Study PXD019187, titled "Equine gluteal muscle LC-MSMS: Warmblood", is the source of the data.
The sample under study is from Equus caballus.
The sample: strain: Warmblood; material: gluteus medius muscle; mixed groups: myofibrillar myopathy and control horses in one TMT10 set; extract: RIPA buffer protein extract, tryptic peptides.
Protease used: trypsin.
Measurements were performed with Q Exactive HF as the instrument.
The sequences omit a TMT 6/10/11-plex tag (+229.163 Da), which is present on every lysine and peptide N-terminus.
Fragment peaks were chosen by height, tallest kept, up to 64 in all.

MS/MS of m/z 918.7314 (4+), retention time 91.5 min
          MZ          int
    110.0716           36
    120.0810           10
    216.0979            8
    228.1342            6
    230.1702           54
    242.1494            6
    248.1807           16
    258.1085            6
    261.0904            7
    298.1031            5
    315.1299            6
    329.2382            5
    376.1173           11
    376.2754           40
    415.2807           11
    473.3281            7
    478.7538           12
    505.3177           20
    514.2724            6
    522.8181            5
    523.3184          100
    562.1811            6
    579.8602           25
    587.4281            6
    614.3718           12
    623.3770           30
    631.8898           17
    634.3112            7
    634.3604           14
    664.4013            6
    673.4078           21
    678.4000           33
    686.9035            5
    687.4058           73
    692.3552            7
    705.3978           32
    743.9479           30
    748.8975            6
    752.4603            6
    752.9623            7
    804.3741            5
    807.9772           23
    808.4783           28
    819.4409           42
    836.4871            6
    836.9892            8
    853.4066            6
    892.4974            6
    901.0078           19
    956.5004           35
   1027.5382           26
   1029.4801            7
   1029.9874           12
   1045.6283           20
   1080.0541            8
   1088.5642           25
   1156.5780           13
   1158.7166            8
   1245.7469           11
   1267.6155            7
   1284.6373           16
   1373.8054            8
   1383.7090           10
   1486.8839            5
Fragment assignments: 376.2754 -> y1 +K; 505.3177 -> y2 +E; 634.3604 -> y3 +E; 705.3978 -> y4 +A; 819.4409 -> y5 +N; 956.5004 -> y6 +H; 478.7538 -> y6^2+; 1027.5382 -> y7 +A; 514.2724 -> y7^2+; 1156.5780 -> y8 +E; 1284.6373 -> y9 +Q; 1383.7090 -> y10 +V; 692.3552 -> y10^2+; 748.8975 -> y11^2+ +I; 1029.4801 -> y16^2+; 587.4281 -> b1 +K; 415.2807 -> b3^2+ +LE; 1045.6283 -> b5 +TD; 523.3184 -> b5^2+; 1158.7166 -> b6 +I; 579.8602 -> b6^2+; 1245.7469 -> b7 +S; 623.3770 -> b7^2+; 1373.8054 -> b8 +Q; 687.4058 -> b8^2+; 1486.8839 -> b9 +L; 743.9479 -> b9^2+; 807.9772 -> b10^2+ +Q; 836.4871 -> b11^2+ +G; 901.0078 -> b12^2+ +E; 1088.5642 -> b15^2+ +MED; 1267.6155 -> y9-17; 634.3112 -> y9-17^2+; 614.3718 -> b7-18^2+; 678.4000 -> b8-18^2+; 892.4974 -> b12-17^2+; 1080.0541 -> b15-17^2+; 216.0979 -> int. SQ; 228.1342 -> int. VQ; 242.1494 -> int. QL; 258.1085 -> int. QE; 261.0904 -> int. EM; 315.1299 -> int. QGE; 376.1173 -> int. MED; 110.0716 -> immonium H; 230.1702 -> intact tag; 808.4783 -> b10^2+ 13C; 836.9892 -> b11^2+ 13C; 1029.9874 -> y16^2+ 13C
Likeliest peptide: KLETDISQLQGEMEDIVQEAHNAEEK
Est. probability: 99%
Could also be: nothing close
Mods: only the fixed ones
Formula: C148[13C]12H262N37[15N]3O55S
Monoisotopic mass: 3670.8969 Da
Mass error: -0.1 ppm
Matched intensity: 88%
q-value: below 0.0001
Protein match: Myosin-1 (MYH1, Q8MJV0)
Location: 1732-1757
Neutral mass: 3670.896 Da